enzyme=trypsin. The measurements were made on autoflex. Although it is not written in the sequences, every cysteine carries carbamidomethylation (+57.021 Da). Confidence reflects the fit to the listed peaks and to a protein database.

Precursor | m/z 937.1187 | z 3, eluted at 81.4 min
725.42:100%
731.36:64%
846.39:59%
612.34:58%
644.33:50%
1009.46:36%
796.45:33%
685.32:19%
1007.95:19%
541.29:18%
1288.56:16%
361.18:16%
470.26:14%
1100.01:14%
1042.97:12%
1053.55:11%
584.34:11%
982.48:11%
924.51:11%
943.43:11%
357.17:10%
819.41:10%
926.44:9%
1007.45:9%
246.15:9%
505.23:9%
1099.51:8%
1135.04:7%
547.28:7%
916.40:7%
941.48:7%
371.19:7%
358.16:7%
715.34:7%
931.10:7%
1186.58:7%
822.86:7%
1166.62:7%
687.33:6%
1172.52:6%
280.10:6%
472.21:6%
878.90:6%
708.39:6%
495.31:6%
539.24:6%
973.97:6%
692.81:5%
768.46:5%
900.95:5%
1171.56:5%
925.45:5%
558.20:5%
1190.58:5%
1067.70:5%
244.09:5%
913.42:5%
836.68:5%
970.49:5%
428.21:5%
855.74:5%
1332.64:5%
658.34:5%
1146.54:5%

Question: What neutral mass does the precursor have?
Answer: 2808.334 Da, where the mass equals 3 times (m/z − 1.00728).

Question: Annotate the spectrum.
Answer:
246.15 → y2
357.17 → b3
358.16 → int ELD
361.18 → y3
371.19 → int EQI
470.26 → b4
472.21 → int NELD
505.23 → y9^2+
541.29 → b5
547.28 → y5
584.34 → a6
612.34 → b6
644.33 → y6
708.39 → b7-NH3
725.42 → b7
731.36 → y7
768.46 → a8
796.45 → b8
846.39 → y8
878.90 → y15^2+
924.51 → b9
943.43 → y16^2+
1007.45 → y17^2+
1007.95 → y17^2+ iso1
1009.46 → y9
1042.97 → y18^2+
1053.55 → b10
1099.51 → y19^2+
1100.01 → y19^2+ iso1
1135.04 → y20^2+
1166.62 → b11
1172.52 → y10

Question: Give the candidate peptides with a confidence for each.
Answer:
1. VEQIAAIAQELNELDYYDSPSVN[+0.9840]AR, probability 0.98

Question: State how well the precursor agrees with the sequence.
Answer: The calculated m/z is 937.1224, so the error is -4.0 ppm.

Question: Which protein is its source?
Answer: Alpha-actinin-1 (ACTN1, P12814), residues 451 to 475.